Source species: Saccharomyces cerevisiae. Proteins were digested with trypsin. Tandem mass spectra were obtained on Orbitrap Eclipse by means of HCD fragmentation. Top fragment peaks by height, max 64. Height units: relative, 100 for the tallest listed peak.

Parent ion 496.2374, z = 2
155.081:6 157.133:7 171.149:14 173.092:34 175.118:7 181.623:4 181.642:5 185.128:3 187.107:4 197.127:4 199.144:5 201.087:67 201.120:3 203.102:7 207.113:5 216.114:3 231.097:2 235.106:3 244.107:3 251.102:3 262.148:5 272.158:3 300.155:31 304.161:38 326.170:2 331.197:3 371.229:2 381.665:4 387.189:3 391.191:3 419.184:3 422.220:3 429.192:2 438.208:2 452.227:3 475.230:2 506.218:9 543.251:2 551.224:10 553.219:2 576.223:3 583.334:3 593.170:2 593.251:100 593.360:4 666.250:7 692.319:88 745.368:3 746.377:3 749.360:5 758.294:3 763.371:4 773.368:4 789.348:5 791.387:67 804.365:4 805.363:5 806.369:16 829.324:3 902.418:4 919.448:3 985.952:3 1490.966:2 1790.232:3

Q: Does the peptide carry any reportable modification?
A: No, there is none to report.

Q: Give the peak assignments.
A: y(1) +R 175.118, y(2) +E 304.161, y(3) +D 419.184, y(4) +S 506.218, y(5) +S 593.251, y(6) +V 692.319, y(7) +V 791.387, b(2) +AE 201.087, b(3) +V 300.155, y(5)-NH3 576.223, y(7)-H2O^2 387.189, y(8)-H2O 902.418, a(2) 173.092, a(3) 272.158, int(VV-CO) 171.149, int(VS) 187.107, int(VV) 199.144

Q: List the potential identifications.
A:
  AEVVSSDER | confident, 99%

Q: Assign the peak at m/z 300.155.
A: That peak, m/z 300.155, is b(3): the first 3 residues (AEV), charge 1+.

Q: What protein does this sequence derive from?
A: Pentafunctional AROM polypeptide (ARO1, P08566), residues 259 to 267.

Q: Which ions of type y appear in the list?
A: y1, y2, y3, y4, y5, y6 and y7.

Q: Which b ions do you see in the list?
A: b2 and b3.